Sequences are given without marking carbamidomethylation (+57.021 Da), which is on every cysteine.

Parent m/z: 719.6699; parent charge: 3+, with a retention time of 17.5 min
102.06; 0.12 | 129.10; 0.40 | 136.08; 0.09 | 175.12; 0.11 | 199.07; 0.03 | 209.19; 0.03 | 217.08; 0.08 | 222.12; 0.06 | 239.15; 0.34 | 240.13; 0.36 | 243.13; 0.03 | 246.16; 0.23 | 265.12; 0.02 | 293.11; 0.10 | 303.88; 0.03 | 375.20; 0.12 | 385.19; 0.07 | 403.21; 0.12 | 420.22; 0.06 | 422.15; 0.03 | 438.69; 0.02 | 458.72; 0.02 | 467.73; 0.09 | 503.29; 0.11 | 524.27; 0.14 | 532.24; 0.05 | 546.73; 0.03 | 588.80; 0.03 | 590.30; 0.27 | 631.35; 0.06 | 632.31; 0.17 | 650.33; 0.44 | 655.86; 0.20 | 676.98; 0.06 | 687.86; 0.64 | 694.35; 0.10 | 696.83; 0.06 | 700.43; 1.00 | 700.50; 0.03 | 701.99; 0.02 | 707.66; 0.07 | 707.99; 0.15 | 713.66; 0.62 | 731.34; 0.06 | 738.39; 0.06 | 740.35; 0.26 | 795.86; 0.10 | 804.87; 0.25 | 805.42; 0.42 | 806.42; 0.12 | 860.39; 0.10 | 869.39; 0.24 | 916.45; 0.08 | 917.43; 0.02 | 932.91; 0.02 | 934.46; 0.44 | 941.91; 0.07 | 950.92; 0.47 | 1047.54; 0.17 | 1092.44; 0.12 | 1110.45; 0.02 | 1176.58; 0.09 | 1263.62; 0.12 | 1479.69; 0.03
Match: QKYEESQ(deam)SELESSQKEAR
Certainty: firm, 99%
Close rivals: none
Molecular formula: C88H141N25O38
Calculated mass: 2155.9869 Da
Mass error: +0.4 ppm
Backbone bonds with an ion: 16 of 17
Residues whose order the peaks leave open: none
Peak assignments: E immonium = 102.06; Y immonium = 136.08; y1 = 175.12; internal ES-H2O = 199.07; internal ES = 217.08; b2-H2O = 239.15; b2-NH3 = 240.13; internal EL = 243.13; y2 = 246.16; internal YE-CO = 265.12; internal YE = 293.11; y3 = 375.20; y7²⁺ = 403.21; b3 = 420.22; internal YEE = 422.15; b7-H2O²⁺ = 438.69; y8-H2O²⁺ = 458.72; y8²⁺ = 467.73; y4 = 503.29; y9²⁺ = 524.27; b4-NH3 = 532.24; b9-H2O²⁺ = 546.73; y10²⁺ = 588.80; y5 = 631.35; y11²⁺ = 632.31; y17³⁺ = 676.98; y12²⁺ = 696.83; precursor-H2O³⁺ = 713.66; y13-H2O²⁺ = 731.34; y13²⁺ = 740.35; y14-H2O²⁺ = 795.86; y14²⁺ = 804.87; y7 = 805.42; y15-H2O²⁺ = 860.39; y15²⁺ = 869.39; y8-H2O = 916.45; y8-NH3 = 917.43; y8 = 934.46; y16-H2O²⁺ = 941.91; y16²⁺ = 950.92; y9 = 1047.54; b9-H2O = 1092.44; b9 = 1110.45; y10 = 1176.58; y11 = 1263.62; y13 = 1479.69

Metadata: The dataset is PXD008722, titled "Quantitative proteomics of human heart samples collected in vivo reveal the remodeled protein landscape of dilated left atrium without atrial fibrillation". The sample under study is from Homo sapiens. Experimental condition: material: right atrium biopsy; clinical group: mitral valve regurgitation; fraction: 5. Peptides were generated by digestion with trypsin. Instrument: Q Exactive (fragmentation by HCD).